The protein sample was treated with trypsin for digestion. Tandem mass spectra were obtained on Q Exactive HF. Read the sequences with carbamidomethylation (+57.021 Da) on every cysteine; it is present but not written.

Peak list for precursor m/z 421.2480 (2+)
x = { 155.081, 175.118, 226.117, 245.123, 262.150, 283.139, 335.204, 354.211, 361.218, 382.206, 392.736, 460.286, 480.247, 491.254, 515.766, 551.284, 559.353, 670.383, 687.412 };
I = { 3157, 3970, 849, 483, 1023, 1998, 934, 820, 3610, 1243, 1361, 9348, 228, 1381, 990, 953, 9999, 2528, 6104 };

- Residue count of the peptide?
  Length: 8 residues.

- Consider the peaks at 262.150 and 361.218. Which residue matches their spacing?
  The gap is 99.068, which matches valine (V), residue mass 99.068.

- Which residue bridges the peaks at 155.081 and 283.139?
  Gap: 128.058 | Match: glutamine (Q) | Residue mass: 128.059

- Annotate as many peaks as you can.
  175.12 = y1 +R, 262.15 = y2 +S, 361.22 = y3 +V, 460.29 = y4 +V, 559.35 = y5 +V, 687.41 = y6 +Q, 392.74 = y7^2+ +P, 155.08 = b2 +GP, 283.14 = b3 +Q, 382.21 = b4 +V, 245.12 = y2-NH3, 670.38 = y6-NH3, 335.20 = y6-H2O^2+, 354.21 = a4, 226.12 = internal PQ

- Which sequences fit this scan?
  GPQVVVSR [99%]

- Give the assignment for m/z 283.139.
  m/z 283.139 corresponds to b3, i.e. the first 3 residues (GPQ), charge 1+.

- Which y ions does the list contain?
  y1, y2, y3, y4, y5, y6 and y7.

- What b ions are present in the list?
  b2, b3 and b4.

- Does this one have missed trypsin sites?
  No site was missed.